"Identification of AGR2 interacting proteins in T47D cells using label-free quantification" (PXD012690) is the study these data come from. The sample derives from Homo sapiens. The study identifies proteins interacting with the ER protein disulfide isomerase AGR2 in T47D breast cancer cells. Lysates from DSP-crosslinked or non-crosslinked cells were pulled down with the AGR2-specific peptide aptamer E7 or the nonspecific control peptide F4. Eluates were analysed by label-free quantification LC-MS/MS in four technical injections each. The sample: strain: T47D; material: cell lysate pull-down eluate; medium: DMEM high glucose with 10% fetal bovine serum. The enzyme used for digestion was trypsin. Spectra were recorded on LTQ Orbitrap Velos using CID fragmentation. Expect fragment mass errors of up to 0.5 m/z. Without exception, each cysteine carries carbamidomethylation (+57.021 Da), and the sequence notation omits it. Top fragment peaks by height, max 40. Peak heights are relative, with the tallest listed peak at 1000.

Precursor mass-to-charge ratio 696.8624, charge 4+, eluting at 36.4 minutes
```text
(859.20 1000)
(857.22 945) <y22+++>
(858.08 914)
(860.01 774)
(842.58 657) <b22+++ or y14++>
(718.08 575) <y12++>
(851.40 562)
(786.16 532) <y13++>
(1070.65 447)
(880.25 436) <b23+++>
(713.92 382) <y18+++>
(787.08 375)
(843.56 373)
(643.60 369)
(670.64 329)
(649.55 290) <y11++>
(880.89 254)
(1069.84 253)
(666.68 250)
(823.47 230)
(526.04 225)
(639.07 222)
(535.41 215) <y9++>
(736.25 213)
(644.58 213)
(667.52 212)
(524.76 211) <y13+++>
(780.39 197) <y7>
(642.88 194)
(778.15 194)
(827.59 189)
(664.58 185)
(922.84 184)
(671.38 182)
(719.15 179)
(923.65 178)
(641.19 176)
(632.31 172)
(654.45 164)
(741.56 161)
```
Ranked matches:
1. SKTSNKPLMIIHHLDECPHSQALK (confidence 0.99)
Calculated monoisotopic mass: 2783.4211 Da
Error: -0.2 ppm
Residues the ladder does not order: S1-K2, T3-K6, P7-I11, L14-D15, E16-C17, P18-L23